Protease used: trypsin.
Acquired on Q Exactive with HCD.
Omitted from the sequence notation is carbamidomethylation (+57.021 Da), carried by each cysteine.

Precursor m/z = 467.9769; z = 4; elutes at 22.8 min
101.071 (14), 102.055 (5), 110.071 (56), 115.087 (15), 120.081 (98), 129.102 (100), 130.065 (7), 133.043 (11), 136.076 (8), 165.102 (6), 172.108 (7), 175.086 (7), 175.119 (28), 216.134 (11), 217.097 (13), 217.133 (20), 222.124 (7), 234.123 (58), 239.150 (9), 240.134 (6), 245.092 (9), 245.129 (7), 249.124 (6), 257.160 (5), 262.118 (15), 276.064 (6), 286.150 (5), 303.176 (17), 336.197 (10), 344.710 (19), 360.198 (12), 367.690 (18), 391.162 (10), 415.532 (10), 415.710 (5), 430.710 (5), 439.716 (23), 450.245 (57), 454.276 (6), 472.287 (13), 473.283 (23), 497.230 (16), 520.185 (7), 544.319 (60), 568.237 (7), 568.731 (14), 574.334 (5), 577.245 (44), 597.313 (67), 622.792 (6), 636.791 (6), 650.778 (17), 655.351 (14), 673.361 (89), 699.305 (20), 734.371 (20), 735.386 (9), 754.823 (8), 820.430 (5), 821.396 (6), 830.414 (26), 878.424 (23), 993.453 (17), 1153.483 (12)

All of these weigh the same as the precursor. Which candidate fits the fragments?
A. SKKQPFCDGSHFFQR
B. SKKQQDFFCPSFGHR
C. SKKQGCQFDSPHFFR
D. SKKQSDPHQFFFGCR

A, that is, SKKQPFCDGSHFFQR. The matched b and y ions number 18 for A, 5 for B, 4 for C and 4 for D.

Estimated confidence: 0.99
Peak annotations: Imm-Q (101.071); Imm-H (110.071); Imm-F (120.081); Imm-C(cam) (133.043); y1 (175.119); b2 (216.134); int(PF-CO) (217.133); int(PF) (245.129); int(KQ) (257.160); int(CD) (276.064); y2-NH3 (286.150); y2 (303.176); y5 2+ (367.690); y7-H2O 2+ (430.710); y7 2+ (439.716); y3 (450.245); b4-H2O (454.276); b4 (472.287); y8 2+ (497.230); int(PFCD) (520.185); y9-H2O 2+ (568.237); y9-NH3 2+ (568.731); y9 2+ (577.245); y4 (597.313); b11 2+ (636.791); y10 2+ (650.778); y11 2+ (699.305); y5 (734.371); y12-NH3 2+ (754.823); y6 (821.396); y7 (878.424); y8 (993.453); y9 (1153.483)